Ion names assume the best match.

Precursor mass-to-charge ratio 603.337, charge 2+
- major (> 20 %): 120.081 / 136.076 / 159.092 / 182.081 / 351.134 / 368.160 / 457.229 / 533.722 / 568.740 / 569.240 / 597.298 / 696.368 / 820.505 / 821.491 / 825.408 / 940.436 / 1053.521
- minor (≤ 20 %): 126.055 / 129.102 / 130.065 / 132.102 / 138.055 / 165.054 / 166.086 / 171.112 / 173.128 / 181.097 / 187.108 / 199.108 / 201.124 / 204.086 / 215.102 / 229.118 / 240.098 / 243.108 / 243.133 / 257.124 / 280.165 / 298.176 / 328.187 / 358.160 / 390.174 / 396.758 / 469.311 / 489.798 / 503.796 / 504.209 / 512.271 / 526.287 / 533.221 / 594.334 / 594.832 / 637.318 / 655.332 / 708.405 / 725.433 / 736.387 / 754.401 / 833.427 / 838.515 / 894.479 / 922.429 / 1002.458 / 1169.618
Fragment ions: 182.081 y1 +Y; 368.160 y2 +W; 594.334 y4 +IL; 257.124 b2 +QQ; 725.433 b6; 838.515 b7 +L; 240.098 b2-NH3; 708.405 b6-NH3; 820.505 b7-H2O; 821.491 b7-NH3; 503.796 b8-H2O^2; 469.311 int. IKNI; 136.076 imm Y; 159.092 imm W
Peptide call: QQIKNILWY
Posterior probability: 99%
Other candidates: none
Calculated mass: 1204.6604 Da; Share of listed intensity explained: 26%; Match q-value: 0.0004; Protein's organism: Homo sapiens; Order not shown by the fragments: I3-N5

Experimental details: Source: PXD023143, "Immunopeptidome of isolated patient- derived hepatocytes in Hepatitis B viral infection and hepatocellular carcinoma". Sample source (organism): Homo sapiens. Recorded for this sample: extract: HLA-I bound peptides (immunoprecipitation). There was no protease digestion in this experiment. Setup: Orbitrap Fusion Lumos, HCD.